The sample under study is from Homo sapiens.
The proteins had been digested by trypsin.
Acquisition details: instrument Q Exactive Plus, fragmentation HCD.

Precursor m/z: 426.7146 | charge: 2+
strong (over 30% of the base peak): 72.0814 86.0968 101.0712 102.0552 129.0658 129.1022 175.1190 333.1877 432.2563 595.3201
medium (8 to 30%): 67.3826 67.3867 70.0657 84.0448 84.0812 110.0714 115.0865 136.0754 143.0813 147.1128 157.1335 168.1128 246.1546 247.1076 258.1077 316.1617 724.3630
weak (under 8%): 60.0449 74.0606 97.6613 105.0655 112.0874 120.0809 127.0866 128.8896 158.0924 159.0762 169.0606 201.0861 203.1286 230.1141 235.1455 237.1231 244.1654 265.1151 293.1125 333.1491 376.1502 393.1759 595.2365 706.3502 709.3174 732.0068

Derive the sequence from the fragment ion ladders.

Neutral mass 851.415 Da (precursor m/z 426.7146, 2+).

In the y series, reading runs from the C-terminus and begins at water plus a proton (19.018):
y1 175.1190: +156.1012 = R
y2 246.1546: +71.0356 = A
y3 333.1877: +87.0331 = S
y4 432.2563: +99.0686 = V
y5 595.3201: +163.0638 = Y
y6 724.3630: +129.0429 = E
What is left from the last y ion to MH+: 128.06 = maybe Q, or A + G; order not shown

Start at 1.007 (a proton) and follow the b series from the N-terminus:
b? 129.0658: +128.0585 = maybe Q, or A + G; order not shown
b? 258.1077: +129.0419 = E

Partial sequence: [128.0585 Da]EYVSAR.

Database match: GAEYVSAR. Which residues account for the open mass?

128.0585: GA, 128.059 by calculation
Whole peptide: calculated 851.414 Da, measured 851.415.

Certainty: 0.99
Interpreted peaks: a2 (101.0712), b2 (129.0658), y3 (333.1877), immonium E (102.0552), y4 (432.2563), y5 (595.3201), immonium V (72.0814), y1 (175.1190), b3 (258.1077), immonium Y (136.0754), y6 (724.3630), immonium E-H2O (84.0448), y2 (246.1546), y3-NH3 (316.1617), internal EY (293.1125), internal SA (159.0762), internal AE (201.0861), y6-H2O (706.3502), y1-NH3 (158.0924), a3 (230.1141), immonium S (60.0449), immonium R-NH3 (112.0874)